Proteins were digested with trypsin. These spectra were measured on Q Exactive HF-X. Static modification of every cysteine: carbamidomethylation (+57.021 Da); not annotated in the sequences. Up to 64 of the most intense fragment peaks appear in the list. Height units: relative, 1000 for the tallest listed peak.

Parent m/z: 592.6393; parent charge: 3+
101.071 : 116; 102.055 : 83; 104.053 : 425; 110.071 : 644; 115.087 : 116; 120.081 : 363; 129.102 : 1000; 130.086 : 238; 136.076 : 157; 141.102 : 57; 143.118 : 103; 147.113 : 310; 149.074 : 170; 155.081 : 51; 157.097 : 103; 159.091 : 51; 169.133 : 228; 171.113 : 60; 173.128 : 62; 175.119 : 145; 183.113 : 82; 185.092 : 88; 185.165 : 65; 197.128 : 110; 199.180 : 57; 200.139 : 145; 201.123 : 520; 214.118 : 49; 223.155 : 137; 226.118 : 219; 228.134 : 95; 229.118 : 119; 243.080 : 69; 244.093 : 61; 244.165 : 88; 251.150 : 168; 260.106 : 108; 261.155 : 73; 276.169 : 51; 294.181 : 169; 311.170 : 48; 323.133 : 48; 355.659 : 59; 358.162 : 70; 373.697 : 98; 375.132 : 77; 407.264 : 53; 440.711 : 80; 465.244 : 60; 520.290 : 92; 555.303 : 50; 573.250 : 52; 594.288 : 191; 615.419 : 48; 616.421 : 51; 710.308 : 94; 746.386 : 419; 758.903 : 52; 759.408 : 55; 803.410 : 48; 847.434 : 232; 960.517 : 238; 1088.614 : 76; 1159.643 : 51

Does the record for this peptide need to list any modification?
No, none to report.

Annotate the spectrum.
y1 175.119
y2 276.169
y4 520.290
y6 746.386
y6(2+) 373.697
y7 847.434
y8 960.517
y9 1088.614
y10 1159.643
y13(2+) 758.903
b2 260.106
b3 375.132
b8(2+) 465.244
b2-NH3 243.080
internal DLE 358.162
immonium Q 101.071
immonium E 102.055
immonium M 104.053
y13(2+) 13C 759.408

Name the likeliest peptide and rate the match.
- MQDLEAKLTPEMLTR	99%

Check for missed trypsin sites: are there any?
Count: 1. Location: after K7.

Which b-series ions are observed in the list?
b2, b3 and b8.

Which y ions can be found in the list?
y1, y2, y4, y6, y7, y8, y9, y10 and y13.